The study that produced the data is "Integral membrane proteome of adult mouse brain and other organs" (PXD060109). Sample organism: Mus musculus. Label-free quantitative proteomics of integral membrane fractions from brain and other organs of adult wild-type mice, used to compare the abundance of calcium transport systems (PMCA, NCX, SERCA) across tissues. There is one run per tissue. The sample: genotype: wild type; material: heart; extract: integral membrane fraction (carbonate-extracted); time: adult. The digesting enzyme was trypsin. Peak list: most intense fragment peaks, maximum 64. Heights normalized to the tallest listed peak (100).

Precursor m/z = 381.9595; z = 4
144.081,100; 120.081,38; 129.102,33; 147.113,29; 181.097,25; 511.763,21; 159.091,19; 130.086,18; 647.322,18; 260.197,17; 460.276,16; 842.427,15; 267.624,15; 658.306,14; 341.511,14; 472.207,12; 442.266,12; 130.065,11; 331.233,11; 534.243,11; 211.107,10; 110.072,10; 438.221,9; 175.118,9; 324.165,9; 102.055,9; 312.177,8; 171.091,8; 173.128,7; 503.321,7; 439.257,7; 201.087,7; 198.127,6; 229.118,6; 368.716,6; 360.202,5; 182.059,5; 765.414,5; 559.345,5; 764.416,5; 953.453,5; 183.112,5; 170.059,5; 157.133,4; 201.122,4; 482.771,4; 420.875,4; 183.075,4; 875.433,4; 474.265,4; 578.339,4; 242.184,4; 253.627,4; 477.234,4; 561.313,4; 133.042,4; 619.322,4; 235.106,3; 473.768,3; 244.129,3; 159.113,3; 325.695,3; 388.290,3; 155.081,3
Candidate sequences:
- (+27.99)-HRPDLIDFDKLK - 0.80
Precursor neutral mass: 1523.809 Da
Peak annotations:
144.081,100 (?); 120.081,38 (Imm-F); 129.102,33 (y_1-H2O+); 147.113,29 (y_1+); 181.097,25 (?); 511.763,21 (b_8++); 159.091,19 (?); 130.086,18 (y_1-NH3+); 647.322,18 (b_5+); 260.197,17 (y_2+); 460.276,16 (?); 842.427,15 (?); 267.624,15 (b_4++); 658.306,14 (?); 341.511,14 (b_8+++); 472.207,12 (?); 442.266,12 (?); 130.065,11 (?); 331.233,11 (?); 534.243,11 (b_4+); 211.107,10 (?); 110.072,10 (Imm-H); 438.221,9 (b_7++); 175.118,9 (?); 324.165,9 (b_5++); 102.055,9 (?); 312.177,8 (?); 171.091,8 (?); 173.128,7 (?); 503.321,7 (y_4+); 439.257,7 (internal-PDLI); 201.087,7 (?); 198.127,6 (?); 229.118,6 (?); 368.716,6 (?); 360.202,5 (?); 182.059,5 (?); 765.414,5 (y_6+); 559.345,5 (?); 764.416,5 (?); 953.453,5 (?); 183.112,5 (?); 170.059,5 (?); 157.133,4 (?); 201.122,4 (?); 482.771,4 (?); 420.875,4 (?); 183.075,4 (?); 875.433,4 (b_7+); 474.265,4 (?); 578.339,4 (?); 242.184,4 (y_2-H2O+); 253.627,4 (?); 477.234,4 (?); 561.313,4 (?); 133.042,4 (?); 619.322,4 (?); 235.106,3 (?); 473.768,3 (?); 244.129,3 (?); 159.113,3 (?); 325.695,3 (y_5++); 388.290,3 (y_3+); 155.081,3 (?)